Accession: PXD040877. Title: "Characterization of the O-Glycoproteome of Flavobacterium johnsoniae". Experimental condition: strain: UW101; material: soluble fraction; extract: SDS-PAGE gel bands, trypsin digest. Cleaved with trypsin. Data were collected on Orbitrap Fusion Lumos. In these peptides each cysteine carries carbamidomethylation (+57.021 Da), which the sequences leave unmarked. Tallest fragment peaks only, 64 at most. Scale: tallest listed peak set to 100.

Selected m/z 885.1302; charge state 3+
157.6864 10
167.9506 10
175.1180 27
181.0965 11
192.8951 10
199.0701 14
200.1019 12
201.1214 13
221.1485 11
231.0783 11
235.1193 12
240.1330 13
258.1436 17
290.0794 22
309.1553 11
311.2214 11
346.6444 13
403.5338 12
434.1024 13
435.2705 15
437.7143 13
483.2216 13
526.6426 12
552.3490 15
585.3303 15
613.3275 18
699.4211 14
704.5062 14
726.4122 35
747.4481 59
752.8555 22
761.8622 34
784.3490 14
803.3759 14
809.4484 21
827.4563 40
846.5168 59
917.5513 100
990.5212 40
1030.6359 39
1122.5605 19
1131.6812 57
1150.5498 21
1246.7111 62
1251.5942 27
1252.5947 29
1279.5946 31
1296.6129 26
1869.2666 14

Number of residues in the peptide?
The peptide has 22 residues.

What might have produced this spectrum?
DIDRIITYCEKDTIAVAQIFLR (confidence 99%)

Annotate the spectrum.
175.1180	y1+
200.1019	int. AQ
201.1214	a2+
240.1330	int. EK-H2O
258.1436	int. EK
290.0794	int. CE
435.2705	y3+
483.2216	b4-NH3+
585.3303	a5+
613.3275	b5+
726.4122	b6+
747.4481	y6+
752.8555	b12-H2O++
761.8622	b12++
803.3759	b13-H2O++
809.4484	b7-H2O+
827.4563	b7+
846.5168	y7+
917.5513	y8+
990.5212	b8+
1030.6359	y9+
1122.5605	a9+
1131.6812	y10+
1150.5498	b9+
1246.7111	y11+
1251.5942	a10+
1252.5947	a10+ isotope
1279.5946	b10+

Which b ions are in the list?
b5, b6, b7, b8, b9, b10 and b12.

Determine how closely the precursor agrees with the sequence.
m/z (calc) = 885.1388; error = -9.7 ppm.